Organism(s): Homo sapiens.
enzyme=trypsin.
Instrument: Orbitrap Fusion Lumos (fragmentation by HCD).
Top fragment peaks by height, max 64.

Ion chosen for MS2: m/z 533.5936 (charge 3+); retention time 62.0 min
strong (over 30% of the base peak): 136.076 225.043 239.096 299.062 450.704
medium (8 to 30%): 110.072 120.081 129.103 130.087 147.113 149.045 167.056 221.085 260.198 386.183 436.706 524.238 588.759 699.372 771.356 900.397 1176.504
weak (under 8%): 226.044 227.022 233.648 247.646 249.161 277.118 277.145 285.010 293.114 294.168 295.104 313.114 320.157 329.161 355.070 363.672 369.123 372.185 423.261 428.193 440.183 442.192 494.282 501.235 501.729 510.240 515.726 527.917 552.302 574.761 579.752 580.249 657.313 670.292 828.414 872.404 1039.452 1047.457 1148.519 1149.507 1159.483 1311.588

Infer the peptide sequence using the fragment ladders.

Precursor: m/z 533.5936; charge: 3+; neutral mass: 1597.759 Da.

y ions, from the C-terminus, starting at water plus a proton (19.018):
y1 147.113: +128.095 = K
y2 260.198: +113.085 = L/I
y3 423.261: +163.063 = Y
y4 552.302: +129.041 = E
y5 699.372: +147.070 = F
y6 828.414: +129.042 = E
Taking the last y ion from MH+ leaves 770.35 = a gap, not read here

The b ladder begins at 1.007 (a proton) and is read from the N-terminus:
b2 294.168: +293.161 = perhaps H + R (order unknown)
b4 494.282: +200.114 = perhaps L/I + S, or T + V (order unknown)
b5 657.313: +163.031 = M(+31.99)
b6 771.356: +114.043 = N
b7 900.397: +129.041 = E
b9 1176.504: +276.107 = perhaps E + F (order unknown)
Delta mass, final b ion to full peptide (MH+ minus water): 404.25 = a gap, not read here

From these steps alone: <gap 293.161><gap 200.114>M[Dioxidation]NEFEYLK. L is written for L/I.

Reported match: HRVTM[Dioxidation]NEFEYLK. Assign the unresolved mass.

293.161 = HR (calculated 293.160)
200.114 = VT (calculated 200.116)
Its calculated mass is 1597.756 Da, and the precursor gives 1597.759.

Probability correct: 0.90
Fragment assignments:
imm. Y: 136.08
b(7)^2: 450.70
y(1): 147.11
b(9)^2: 588.76
y(1)-H2O: 129.10
y(1)-NH3: 130.09
b(8)^2: 524.24
imm. F: 120.08
b(9): 1176.50
b(7): 900.40
y(2): 260.20
b(6)^2: 386.18
imm. H: 110.07
b(6): 771.36
y(5): 699.37
b(5)^2: 329.16
b(9)-NH3^2: 580.25
y(3): 423.26
b(2): 294.17
internal EF: 277.12
b(5): 657.31
y(4): 552.30
b(7)-NH3^2: 442.19
b(8)-NH3^2: 515.73
internal FEY: 440.18
precursor-NH3^3: 527.92
b(4)^2: 247.65
b(9)-NH3: 1159.48
b(4): 494.28
b(10)^2: 670.29
a(9): 1148.52
a(7): 872.40
b(9)-H2O^2: 579.75
y(6): 828.41
b(5)-H2O^2: 320.16
b(2)-NH3: 277.15
internal EY: 293.11